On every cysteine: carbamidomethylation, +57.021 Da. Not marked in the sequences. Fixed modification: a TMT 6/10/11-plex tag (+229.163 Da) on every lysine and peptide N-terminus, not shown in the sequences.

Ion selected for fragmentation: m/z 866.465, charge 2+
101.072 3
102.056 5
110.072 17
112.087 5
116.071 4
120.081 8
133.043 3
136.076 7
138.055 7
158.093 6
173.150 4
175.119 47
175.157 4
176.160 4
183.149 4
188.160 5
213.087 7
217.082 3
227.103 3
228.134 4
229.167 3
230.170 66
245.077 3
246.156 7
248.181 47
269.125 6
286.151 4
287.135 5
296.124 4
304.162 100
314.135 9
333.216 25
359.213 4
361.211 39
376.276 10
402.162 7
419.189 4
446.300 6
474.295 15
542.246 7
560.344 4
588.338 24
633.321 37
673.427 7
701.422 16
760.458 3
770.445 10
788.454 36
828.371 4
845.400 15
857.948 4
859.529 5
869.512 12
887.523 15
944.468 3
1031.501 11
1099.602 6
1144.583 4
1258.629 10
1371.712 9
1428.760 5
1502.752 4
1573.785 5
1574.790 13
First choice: MINLSVPDTIDER [99%]
Mods: only the fixed ones; Formula: C71[13C]4H127N18[15N]O25S; Observed mass: 1730.915 Da; Residues the ladder does not order: P7-D8, T9-I10
Fragment ions: Imm-E = 102.056; Imm-R-NH3 = 112.087; y1-NH3 = 158.093; y1 = 175.119; internal PD = 213.087; internal DT = 217.082; internal IN = 228.134; cleaved tag = 230.170; internal DE = 245.077; y2-H2O = 286.151; y2-NH3 = 287.135; internal PDT-H2O = 296.124; y2 = 304.162; internal PDT = 314.135; a1 = 333.216; b1 = 361.211; y3-NH3 = 402.162; y3 = 419.189; a2 = 446.300; b2 = 474.295; internal PDTID = 542.246; a3 = 560.344; b3 = 588.338; y5 = 633.321; a4 = 673.427; b4 = 701.422; a5 = 760.458; b5-H2O = 770.445; b5 = 788.454; y7-NH3 = 828.371; y7 = 845.400; precursor-NH3++ = 857.948; a6 = 859.529; b6-H2O = 869.512; b6 = 887.523; y8 = 944.468; y9 = 1031.501; b8 = 1099.602; y10 = 1144.583; y11 = 1258.629; y12 = 1371.712; b11 = 1428.760

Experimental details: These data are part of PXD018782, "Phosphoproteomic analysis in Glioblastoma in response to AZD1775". In terms of species, the sample is from Homo sapiens. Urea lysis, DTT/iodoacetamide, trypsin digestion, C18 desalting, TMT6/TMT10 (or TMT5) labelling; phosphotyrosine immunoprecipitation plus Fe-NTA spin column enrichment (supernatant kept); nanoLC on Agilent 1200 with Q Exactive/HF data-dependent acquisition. The peptides come from proteins digested with trypsin. The method of fragmentation was HCD.